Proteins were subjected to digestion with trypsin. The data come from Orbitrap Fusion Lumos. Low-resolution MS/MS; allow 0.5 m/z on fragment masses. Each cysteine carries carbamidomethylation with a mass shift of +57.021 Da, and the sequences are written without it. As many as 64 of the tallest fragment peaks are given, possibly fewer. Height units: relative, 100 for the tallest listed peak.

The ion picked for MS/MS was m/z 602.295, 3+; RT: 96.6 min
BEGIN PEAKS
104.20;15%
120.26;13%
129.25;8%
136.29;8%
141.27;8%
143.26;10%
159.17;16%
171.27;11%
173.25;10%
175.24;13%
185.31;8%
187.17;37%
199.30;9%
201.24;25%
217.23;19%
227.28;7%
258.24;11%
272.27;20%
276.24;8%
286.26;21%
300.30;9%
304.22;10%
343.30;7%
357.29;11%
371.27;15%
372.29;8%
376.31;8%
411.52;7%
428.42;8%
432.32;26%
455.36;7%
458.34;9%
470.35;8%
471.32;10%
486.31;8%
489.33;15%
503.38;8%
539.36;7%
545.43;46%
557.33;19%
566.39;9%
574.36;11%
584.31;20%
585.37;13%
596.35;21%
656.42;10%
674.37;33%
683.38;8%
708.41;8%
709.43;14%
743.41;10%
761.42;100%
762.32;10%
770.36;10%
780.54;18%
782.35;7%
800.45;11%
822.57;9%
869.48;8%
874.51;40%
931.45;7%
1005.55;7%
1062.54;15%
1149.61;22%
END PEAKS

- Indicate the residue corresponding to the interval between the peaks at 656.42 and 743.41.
  The peaks are 86.99 apart, matching serine (S) with residue mass 87.03.

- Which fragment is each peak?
  immonium M 104.20; a2 159.17; y1 175.24; b2 187.17; a3 258.24; b3 or y2-H2O 286.26; y2 304.22; b4 357.29; y3 432.32; a5 458.34; b5 486.31; y8²⁺ 503.38; b6-H2O 539.36; y4 545.43; b6 557.33; b12²⁺ or y10-H2O²⁺ 566.39; precursor-H2O³⁺ 596.35; b7 656.42; y5 674.37; b8 743.41; y6 761.42; y6 M+1 762.32; b9-H2O 782.35; b9 800.45; y7 874.51; b10 931.45; y8 1005.55; y9 1062.54; y10 1149.61

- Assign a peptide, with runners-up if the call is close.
  GEVAEAVSGMLSELQER - very high, 99%

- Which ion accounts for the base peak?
  m/z 761.42: y6, the last 6 residues (SELQER), charge 1+.

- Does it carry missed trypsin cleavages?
  None were missed.

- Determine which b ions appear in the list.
  b2, b4, b5, b6, b7, b8, b9 and b10.